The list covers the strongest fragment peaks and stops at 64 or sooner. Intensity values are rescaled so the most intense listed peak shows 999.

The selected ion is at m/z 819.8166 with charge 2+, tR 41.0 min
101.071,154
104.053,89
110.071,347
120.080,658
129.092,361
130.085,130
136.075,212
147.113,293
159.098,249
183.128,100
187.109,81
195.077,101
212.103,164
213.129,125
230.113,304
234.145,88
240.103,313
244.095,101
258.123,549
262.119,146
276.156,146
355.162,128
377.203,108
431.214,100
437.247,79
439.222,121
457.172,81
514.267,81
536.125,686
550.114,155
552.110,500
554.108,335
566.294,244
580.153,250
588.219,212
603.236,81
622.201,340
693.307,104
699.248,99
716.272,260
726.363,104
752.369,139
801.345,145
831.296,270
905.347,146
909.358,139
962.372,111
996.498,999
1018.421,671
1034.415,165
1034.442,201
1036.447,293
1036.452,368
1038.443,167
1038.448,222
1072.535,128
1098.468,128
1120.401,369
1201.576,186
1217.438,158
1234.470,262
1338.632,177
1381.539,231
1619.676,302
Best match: QEFNTGMDQC(+45.99)YEK (almost certain, 99%)
Modifications: methylthio (MMTS) blocking on C10; Precursor mass error: +1.6 ppm; Share of listed intensity explained: 28%; Neutral mass: 1637.619 Da
Fragment assignments: 101.071 (a1), 104.053 (imm M), 120.080 (imm F), 130.085 (y1-NH3), 136.075 (imm Y), 147.113 (y1), 230.113 (a2), 276.156 (y2), 439.222 (y3), 588.219 (y4), 603.236 (b5-NH3), 699.248 (y5-NH3), 716.272 (y5), 831.296 (y6), 905.347 (b8-H2O), 1120.401 (y9), 1217.438 (y10-NH3), 1234.470 (y10), 1381.539 (y11)

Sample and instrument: The sample was prepared from Arabidopsis thaliana. Sample conditions: extract: anti-GFP immunoprecipitation. The peptides result from digestion with trypsin. Measured on Orbitrap Exploris 480.